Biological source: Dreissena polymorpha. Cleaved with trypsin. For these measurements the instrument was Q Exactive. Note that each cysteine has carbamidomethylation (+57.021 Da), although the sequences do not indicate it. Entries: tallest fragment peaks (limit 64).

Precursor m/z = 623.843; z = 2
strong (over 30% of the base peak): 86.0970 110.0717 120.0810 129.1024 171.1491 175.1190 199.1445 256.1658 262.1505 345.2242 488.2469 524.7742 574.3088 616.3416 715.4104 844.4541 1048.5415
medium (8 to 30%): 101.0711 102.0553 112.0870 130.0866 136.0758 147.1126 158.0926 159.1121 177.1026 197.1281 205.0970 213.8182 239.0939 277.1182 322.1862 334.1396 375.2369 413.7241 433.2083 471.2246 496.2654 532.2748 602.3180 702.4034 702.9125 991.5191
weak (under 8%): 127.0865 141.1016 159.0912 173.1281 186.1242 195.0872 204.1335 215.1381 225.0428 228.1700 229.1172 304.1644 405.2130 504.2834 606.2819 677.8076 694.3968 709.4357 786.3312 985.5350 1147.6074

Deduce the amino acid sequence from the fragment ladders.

Converting the precursor at m/z 623.843 (2+) to neutral mass gives 1245.671 Da.

From the C-terminus, the y series, with water plus one proton (19.018) as its origin:
y1 175.1190: +156.1012 = R
y2 262.1505: +87.0315 = S
y4 488.2469: +226.0964 = perhaps E + P (order unknown)
y5 616.3416: +128.0947 = K
y6 715.4104: +99.0688 = V
y7 844.4541: +129.0437 = E
y8 991.5191: +147.0650 = F
y9 1048.5415: +57.0224 = G
y10 1147.6074: +99.0659 = V
Step from the final y ion to the whole peptide (MH+): 99.07 = V

b series, N-terminal residue first, counted from a proton (1.007):
b2 199.1445: +198.1372 = a gap consistent with V + V
b3 256.1658: +57.0213 = G
b5 532.2748: +276.1090 = perhaps E + F (order unknown)
b 985.5350: +453.2602 = residues left unassigned
Delta (MH+ - H2O - last b): 243.13 = perhaps D + K, or R + S (order unknown)

Result: VVGFEVK{226.0964}SR, incomplete where a mass is shown.

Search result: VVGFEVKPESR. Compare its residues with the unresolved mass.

PE accounts for the 226.0964 gap (calc. 226.095).
Total: 1245.672 Da calculated, 1245.671 Da from the precursor.

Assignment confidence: almost certain, 99%
Annotated peaks: {"102.0553": "imm. E", "112.0870": "imm. R-NH3", "120.0810": "imm. F", "158.0926": "y1-NH3+", "171.1491": "a2+", "175.1190": "y1+", "177.1026": "GF-CO internal", "199.1445": "b2+", "205.0970": "GF internal", "228.1700": "a3+", "229.1172": "EV internal", "256.1658": "b3+", "262.1505": "y2+", "277.1182": "FE internal", "304.1644": "VGF internal", "334.1396": "GFE internal", "413.7241": "y7-H2O++", "433.2083": "VGFE internal", "471.2246": "y4-NH3+", "488.2469": "y4+", "496.2654": "y8++", "504.2834": "a5+", "524.7742": "y9++", "532.2748": "b5+", "574.3088": "y10++", "616.3416": "y5+", "715.4104": "y6+", "844.4541": "y7+", "985.5350": "b9+", "991.5191": "y8+", "1048.5415": "y9+", "1147.6074": "y10+"}